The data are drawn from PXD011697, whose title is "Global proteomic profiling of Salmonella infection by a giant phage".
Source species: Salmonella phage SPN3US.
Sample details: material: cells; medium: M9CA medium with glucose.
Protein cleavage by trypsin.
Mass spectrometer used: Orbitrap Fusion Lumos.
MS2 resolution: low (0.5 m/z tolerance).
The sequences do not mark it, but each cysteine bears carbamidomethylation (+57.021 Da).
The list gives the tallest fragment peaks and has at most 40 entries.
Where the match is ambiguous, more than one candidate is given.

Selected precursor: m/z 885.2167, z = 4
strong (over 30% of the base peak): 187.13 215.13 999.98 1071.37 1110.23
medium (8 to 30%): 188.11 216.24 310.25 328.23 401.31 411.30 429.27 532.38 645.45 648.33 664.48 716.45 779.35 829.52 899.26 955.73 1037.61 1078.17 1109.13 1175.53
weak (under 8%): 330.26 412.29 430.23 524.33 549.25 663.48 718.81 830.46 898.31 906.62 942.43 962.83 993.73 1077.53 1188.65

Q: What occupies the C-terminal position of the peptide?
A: Arginine, written R.

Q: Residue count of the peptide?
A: The peptide has 32 residues.

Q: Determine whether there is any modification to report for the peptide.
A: Modifications to report: none.

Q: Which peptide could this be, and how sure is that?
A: TLITLPENAHVMPPLVIEDEHDMLLAITQAGR
Confidence: secure, 99%

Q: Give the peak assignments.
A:
m/z 532.38: y5
m/z 645.45: y6
m/z 716.45: y7
m/z 829.52: y8
m/z 1188.65: y11
m/z 663.48: y12^2
m/z 906.62: y16^2
m/z 999.98: y27^3
m/z 1037.61: y28^3
m/z 1071.37: y29^3
m/z 215.13: b2
m/z 328.23: b3
m/z 429.27: b4
m/z 310.25: b3-H2O
m/z 411.30: b4-H2O
m/z 524.33: b5-H2O
m/z 187.13: a2
m/z 401.31: a4
m/z 1175.53: b21^2 or y21^2
m/z 430.23: b4+i
m/z 830.46: y8+i

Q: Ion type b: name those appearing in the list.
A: b2, b3 and b4.

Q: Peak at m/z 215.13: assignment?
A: The ion at m/z 215.13 is b2, corresponding to the first 2 residues (TL), charge 1+.